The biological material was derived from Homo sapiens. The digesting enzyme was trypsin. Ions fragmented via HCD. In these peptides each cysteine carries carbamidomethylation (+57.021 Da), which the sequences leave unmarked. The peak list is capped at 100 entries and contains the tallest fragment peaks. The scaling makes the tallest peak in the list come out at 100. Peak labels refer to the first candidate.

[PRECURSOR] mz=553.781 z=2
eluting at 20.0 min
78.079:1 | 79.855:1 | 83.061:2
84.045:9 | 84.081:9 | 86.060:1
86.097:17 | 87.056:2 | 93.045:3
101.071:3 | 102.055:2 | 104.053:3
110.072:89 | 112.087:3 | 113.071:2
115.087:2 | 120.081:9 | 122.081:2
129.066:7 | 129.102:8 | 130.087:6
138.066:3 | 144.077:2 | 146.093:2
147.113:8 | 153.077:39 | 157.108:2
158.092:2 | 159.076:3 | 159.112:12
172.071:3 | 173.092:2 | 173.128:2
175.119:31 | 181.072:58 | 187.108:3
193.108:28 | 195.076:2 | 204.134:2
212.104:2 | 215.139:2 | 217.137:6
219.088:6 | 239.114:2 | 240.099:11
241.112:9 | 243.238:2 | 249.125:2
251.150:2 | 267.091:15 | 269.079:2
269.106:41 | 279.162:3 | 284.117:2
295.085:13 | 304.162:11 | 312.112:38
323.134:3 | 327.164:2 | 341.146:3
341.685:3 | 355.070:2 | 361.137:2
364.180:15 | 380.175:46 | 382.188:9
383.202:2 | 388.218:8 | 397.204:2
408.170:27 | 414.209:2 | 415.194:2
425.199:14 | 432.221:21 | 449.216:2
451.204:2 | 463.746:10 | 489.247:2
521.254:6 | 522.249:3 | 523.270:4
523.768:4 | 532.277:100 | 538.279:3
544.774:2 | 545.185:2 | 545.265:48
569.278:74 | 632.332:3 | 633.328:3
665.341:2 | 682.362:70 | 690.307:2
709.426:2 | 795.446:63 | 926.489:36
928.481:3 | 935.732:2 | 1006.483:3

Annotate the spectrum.
110.072  H immonium
569.278  y4+
682.362  y5+
795.446  y6+
181.072  b1+
545.265  parent-NH3++
153.077  a1+
312.112  b2+
926.489  y7+
175.119  y1+
432.221  y3+
86.097  L/I immonium
425.199  b3+
304.162  y2+
463.746  y7++
84.045  E-H2O immonium
104.053  M immonium
538.279  b4+
341.685  y5++
101.071  Q immonium
112.087  R-NH3 immonium
665.341  y5-NH3+
284.117  a2+
102.055  E immonium
158.092  y1-NH3+
415.194  y3-NH3+
544.774  parent-H2O++
397.204  a3+
414.209  y3-H2O+
251.150  internal IH
157.108  y1-H2O+

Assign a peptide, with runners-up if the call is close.
[Carbamyl]-HMIIHQER
Est. probability: 0.99

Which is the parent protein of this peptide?
Zinc finger protein 644 (ZNF644, Q9H582), residues 466 to 473.

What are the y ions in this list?
y1, y2, y3, y4, y5, y6 and y7.

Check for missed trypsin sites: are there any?
It has none.

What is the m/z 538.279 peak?
m/z 538.279 is b4+: the first 4 residues (HMII), charge 1+.